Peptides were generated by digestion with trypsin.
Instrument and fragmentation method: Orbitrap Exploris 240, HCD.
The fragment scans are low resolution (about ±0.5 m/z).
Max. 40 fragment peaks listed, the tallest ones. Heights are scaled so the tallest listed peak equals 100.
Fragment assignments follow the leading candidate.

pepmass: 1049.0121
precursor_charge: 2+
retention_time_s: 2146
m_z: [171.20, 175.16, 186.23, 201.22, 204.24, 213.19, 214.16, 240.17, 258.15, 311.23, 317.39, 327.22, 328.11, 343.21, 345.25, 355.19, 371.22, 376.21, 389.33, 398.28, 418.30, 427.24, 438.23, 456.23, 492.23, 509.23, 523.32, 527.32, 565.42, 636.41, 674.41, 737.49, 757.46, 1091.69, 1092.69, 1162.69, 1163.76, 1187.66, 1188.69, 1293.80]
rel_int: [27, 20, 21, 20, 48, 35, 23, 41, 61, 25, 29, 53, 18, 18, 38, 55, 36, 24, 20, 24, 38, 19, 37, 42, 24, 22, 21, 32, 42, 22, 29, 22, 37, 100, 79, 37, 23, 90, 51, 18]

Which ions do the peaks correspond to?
{"204.24": "y2", "317.39": "y3", "418.30": "y4", "565.42": "y5", "636.41": "y6", "737.49": "y7", "1091.69": "y11", "1162.69": "y12", "1293.80": "y13", "389.33": "b4", "186.23": "y2-H2O", "171.20": "b2-H2O", "258.15": "b3-H2O", "371.22": "b4-H2O", "1092.69": "y11 isotope", "1163.76": "y12 isotope"}

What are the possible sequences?
STSLSEQAMAPAGETAFTIGK - 99%